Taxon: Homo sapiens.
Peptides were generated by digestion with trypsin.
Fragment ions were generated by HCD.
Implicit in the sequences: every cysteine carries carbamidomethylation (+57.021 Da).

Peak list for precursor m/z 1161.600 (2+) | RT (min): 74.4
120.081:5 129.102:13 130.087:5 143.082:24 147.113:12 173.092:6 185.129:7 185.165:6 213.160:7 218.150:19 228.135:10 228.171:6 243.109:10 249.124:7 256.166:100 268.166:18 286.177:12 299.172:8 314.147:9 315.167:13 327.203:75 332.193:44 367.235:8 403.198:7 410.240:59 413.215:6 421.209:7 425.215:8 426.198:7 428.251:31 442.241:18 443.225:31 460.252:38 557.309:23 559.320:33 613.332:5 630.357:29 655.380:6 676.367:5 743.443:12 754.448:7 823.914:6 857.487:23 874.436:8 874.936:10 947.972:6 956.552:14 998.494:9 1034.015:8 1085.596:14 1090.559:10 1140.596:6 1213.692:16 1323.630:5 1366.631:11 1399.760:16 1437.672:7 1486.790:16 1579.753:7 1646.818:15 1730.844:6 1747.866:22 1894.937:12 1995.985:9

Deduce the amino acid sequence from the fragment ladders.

Converting the precursor at m/z 1161.600 (2+) to neutral mass gives 2321.185 Da.

We read the y series from the C-terminus, starting from water plus a proton (19.018):
y1 147.113: +128.095 = K
y2 218.150: +71.037 = A
y3 332.193: +114.043 = N
y4 460.252: +128.059 = Q
y5 559.320: +99.068 = V
y6 630.357: +71.037 = A
y7 743.443: +113.086 = L/I
y8 857.487: +114.044 = N
y9 956.552: +99.065 = V
y10 1085.596: +129.044 = E
y11 1213.692: +128.096 = K
y? 1399.760: +186.068 = a gap that fits W, or A + D, or E + G (order open)
y? 1486.790: +87.030 = S
y? 1646.818: +160.028 = C(+57.02)
y? 1747.866: +101.048 = T
y? 1894.937: +147.071 = F
y? 1995.985: +101.048 = T
From the final y ion to the full peptide (MH+): 326.21 = an unresolved gap

b series, N-terminal end first, starting from the mass of a proton (1.007):
b? 143.082: +142.075 = maybe A + A
b? 256.166: +113.084 = L/I
b? 327.203: +71.037 = A
b? 428.251: +101.048 = T
b? 676.367: +248.116 = a gap that fits F + T (order open)
b? 1366.631: +690.264 = an unresolved gap
b? 1579.753: +213.122 = a gap that fits G + R, or N + V (order open)

That gives <142.075>LATFTCS<186.068>KEVNLAVQNAK; these steps do not settle the rest. Any L could be I.

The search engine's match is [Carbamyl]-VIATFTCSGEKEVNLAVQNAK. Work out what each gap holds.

142.075 = [Carbamyl]-V (calculated 142.074)
186.068 = GE (calculated 186.064)
Calculated mass 2321.169 Da; observed 2321.185 Da.

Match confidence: 0.99
Ion assignments:
m/z 120.08: Imm-F
m/z 129.10: y1-H2O
m/z 130.09: y1-NH3
m/z 143.08: b1
m/z 147.11: y1
m/z 173.09: internal AT
m/z 185.13: internal IA
m/z 218.15: y2
m/z 228.14: internal NL
m/z 228.17: a2
m/z 243.11: internal QN
m/z 249.12: internal TF
m/z 256.17: b2
m/z 268.17: internal IAT-H2O
m/z 286.18: internal IAT
m/z 299.17: internal NLA
m/z 314.15: internal QNA
m/z 315.17: y3-NH3
m/z 327.20: b3
m/z 332.19: y3
m/z 410.24: b4-H2O
m/z 413.22: internal AVQN
m/z 421.21: internal ATFT
m/z 428.25: b4
m/z 442.24: y4-H2O
m/z 443.23: y4-NH3
m/z 460.25: y4
m/z 557.31: b5-H2O
m/z 559.32: y5
m/z 613.33: y6-NH3
m/z 630.36: y6
m/z 676.37: b6
m/z 743.44: y7
m/z 823.91: y15 2+
m/z 857.49: y8
m/z 874.44: y16 2+
m/z 874.94: y16 2+ 13C
m/z 947.97: y17 2+
m/z 956.55: y9
m/z 998.49: y18 2+
m/z 1034.02: y19 2+
m/z 1085.60: y10
m/z 1090.56: y20 2+
m/z 1213.69: y11
m/z 1366.63: b12
m/z 1399.76: y13
m/z 1486.79: y14
m/z 1579.75: b14
m/z 1646.82: y15
m/z 1730.84: y16-NH3
m/z 1747.87: y16
m/z 1894.94: y17
m/z 1995.99: y18